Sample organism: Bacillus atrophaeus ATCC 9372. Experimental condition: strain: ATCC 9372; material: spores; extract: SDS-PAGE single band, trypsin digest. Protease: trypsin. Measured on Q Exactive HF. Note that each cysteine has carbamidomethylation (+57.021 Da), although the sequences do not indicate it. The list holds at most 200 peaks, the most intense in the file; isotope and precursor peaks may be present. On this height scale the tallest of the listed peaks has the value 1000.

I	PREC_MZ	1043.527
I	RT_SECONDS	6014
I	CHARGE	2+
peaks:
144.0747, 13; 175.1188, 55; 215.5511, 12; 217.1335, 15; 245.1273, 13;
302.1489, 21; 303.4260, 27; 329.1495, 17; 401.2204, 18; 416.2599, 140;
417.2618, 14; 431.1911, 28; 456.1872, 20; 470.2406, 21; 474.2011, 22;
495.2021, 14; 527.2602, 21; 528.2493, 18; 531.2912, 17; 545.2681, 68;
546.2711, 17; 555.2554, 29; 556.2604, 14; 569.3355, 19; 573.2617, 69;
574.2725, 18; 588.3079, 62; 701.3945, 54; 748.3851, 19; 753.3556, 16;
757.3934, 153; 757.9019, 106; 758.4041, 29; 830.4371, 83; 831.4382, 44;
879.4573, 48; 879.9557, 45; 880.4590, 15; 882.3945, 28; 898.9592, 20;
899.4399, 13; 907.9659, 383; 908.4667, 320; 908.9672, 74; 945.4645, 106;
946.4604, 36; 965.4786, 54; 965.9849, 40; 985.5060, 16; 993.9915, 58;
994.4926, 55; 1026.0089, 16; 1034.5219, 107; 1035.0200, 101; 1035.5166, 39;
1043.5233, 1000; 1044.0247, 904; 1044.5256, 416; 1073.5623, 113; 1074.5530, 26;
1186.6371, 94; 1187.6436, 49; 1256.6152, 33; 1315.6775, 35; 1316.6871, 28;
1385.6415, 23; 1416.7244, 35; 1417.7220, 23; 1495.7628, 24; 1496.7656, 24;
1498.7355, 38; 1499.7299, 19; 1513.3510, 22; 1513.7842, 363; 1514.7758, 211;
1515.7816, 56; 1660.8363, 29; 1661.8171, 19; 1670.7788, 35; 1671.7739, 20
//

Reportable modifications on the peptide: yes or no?
The answer is no.

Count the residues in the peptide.
Its length is 19 residues.

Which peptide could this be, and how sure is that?
VGDGPFPTELKDEIGDQIR
Estimated confidence: 0.99
Other possibilities: none

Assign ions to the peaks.
mz,ion
175.1188,y1
217.1335,internal-PF-CO
245.1273,internal-PF
302.1489,internal-GPF
329.1495,b4
416.2599,y3
417.2618,y3 iso1
531.2912,y4
545.2681,a6
546.2711,a6 iso1
555.2554,b6-H2O
556.2604,b6-H2O iso1
573.2617,b6
588.3079,y5
701.3945,y6
748.3851,y13-H2O 2+
753.3556,b8-H2O
757.3934,y13 2+
757.9019,y13 2+ iso1
758.4041,y13 2+ iso2
830.4371,y7
831.4382,y7 iso1
879.4573,y15 2+
879.9557,y15 2+ iso1
880.4590,y15 2+ iso2
882.3945,b9-H2O
898.9592,y16-H2O 2+
899.4399,y16-NH3 2+
907.9659,y16 2+
908.4667,y16 2+ iso1
908.9672,y16 2+ iso2
945.4645,y8
946.4604,y8 iso1
965.4786,y17 2+
965.9849,y17 2+ iso1
993.9915,y18 2+
994.4926,y18 2+ iso1
1034.5219,p-H2O 2+
1035.0200,p-H2O 2+ iso1
1035.5166,p-H2O 2+ iso2
1043.5233,p 2+
1044.0247,p 2+ iso1
1044.5256,p 2+ iso2
1073.5623,y9
1186.6371,y10
1187.6436,y10 iso1
1256.6152,b12
1315.6775,y11
1316.6871,y11 iso1
1385.6415,b13
1416.7244,y12
1417.7220,y12 iso1
1495.7628,y13-H2O
1496.7656,y13-NH3
1498.7355,b14
1499.7299,b14 iso1
1513.7842,y13
1514.7758,y13 iso1
1515.7816,y13 iso2
1660.8363,y14
1670.7788,b16
1671.7739,b16 iso1